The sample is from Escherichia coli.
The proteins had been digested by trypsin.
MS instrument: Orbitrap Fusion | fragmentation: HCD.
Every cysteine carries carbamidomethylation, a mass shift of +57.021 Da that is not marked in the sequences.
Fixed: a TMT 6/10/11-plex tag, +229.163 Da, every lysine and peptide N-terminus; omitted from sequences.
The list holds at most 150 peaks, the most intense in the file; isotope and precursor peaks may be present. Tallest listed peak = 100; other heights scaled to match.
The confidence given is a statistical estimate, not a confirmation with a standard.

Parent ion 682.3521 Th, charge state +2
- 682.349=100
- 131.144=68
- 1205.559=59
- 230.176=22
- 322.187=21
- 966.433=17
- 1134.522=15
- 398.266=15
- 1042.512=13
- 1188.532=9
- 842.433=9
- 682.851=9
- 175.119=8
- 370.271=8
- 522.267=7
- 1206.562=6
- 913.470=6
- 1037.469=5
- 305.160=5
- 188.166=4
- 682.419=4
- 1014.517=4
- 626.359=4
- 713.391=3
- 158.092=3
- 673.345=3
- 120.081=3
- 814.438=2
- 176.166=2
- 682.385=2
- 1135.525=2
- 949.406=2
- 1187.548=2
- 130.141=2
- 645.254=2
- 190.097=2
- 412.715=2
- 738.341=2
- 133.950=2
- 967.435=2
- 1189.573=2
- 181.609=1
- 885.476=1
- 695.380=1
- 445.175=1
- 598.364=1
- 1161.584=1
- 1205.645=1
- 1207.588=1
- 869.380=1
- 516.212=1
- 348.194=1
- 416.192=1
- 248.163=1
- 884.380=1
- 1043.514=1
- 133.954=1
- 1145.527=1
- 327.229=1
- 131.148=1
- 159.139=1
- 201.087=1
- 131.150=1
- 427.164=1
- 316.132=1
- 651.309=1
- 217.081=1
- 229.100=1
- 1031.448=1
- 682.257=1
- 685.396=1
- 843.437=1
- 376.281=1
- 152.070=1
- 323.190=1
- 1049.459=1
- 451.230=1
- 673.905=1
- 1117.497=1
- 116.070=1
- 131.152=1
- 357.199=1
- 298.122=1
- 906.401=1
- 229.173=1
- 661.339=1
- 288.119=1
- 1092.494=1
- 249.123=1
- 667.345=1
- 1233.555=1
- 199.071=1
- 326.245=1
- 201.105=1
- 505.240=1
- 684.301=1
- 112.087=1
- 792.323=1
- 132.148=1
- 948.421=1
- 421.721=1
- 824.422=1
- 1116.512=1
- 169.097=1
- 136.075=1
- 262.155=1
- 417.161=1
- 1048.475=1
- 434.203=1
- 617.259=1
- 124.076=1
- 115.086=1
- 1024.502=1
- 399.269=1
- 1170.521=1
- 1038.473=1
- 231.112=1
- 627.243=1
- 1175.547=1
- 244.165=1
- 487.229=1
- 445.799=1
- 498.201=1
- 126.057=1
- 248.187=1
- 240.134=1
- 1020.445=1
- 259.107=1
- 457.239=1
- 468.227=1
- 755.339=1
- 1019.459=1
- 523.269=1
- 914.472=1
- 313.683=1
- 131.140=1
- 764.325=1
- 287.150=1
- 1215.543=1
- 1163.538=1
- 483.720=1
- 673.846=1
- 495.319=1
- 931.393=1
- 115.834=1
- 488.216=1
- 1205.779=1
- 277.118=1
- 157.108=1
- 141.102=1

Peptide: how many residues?
Residue count: 10.

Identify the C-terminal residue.
Arginine, symbol R.

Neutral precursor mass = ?
Mass (neutral) 1362.690 Da, computed as (m/z − 1.00728) × 2.

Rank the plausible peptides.
PAPMSEAEFR (confidence 0.99)

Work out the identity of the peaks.
112.087 (R-NH3 immonium); 120.081 (F immonium); 130.141 (reporter); 131.140 (reporter); 131.144 (reporter); 131.148 (reporter); 131.150 (reporter); 131.152 (reporter); 141.102 (int(AP-CO)); 157.108 (y1-H2O); 158.092 (y1-NH3); 169.097 (int(AP)); 175.119 (y1); 199.071 (int(SE-H2O)); 201.087 (int(EA)); 201.105 (int(PM-CO)); 217.081 (int(SE)); 229.100 (int(PM)); 249.123 (int(EF-CO)); 259.107 (int(EF-H2O)); 277.118 (int(EF)); 288.119 (int(SEA)); 298.122 (int(PMS-H2O)); 305.160 (y2-NH3); 316.132 (int(PMS)); 322.187 (y2); 323.190 (y2 iso1); 417.161 (int(SEAE)); 434.203 (y3-NH3); 445.175 (int(PMSE)); 451.230 (y3); 483.720 (y8++); 505.240 (y4-NH3); 516.212 (int(PMSEA)); 522.267 (y4); 523.269 (y4 iso1); 626.359 (b4); 645.254 (int(PMSEAE)); 651.309 (y5); 673.345 (precursor-H2O++); 673.846 (precursor-H2O++ iso1); 682.349 (precursor++); 682.851 (precursor++ iso1); 695.380 (b5-H2O); 713.391 (b5); 738.341 (y6); 824.422 (b6-H2O); 842.433 (b6); 843.437 (b6 iso1); 869.380 (y7); 913.470 (b7); 914.472 (b7 iso1); 948.421 (y8-H2O); 949.406 (y8-NH3); 966.433 (y8); 967.435 (y8 iso1); 1014.517 (a8); 1019.459 (y9-H2O); 1020.445 (y9-NH3); 1024.502 (b8-H2O); 1037.469 (y9); 1038.473 (y9 iso1); 1042.512 (b8); 1043.514 (b8 iso1); 1161.584 (a9); 1189.573 (b9)

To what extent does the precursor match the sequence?
Against the calculated m/z of 682.3475, the error is +6.7 ppm.

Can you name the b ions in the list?
b4, b5, b6, b7, b8 and b9.

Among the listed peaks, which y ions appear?
y1, y2, y3, y4, y5, y6, y7, y8 and y9.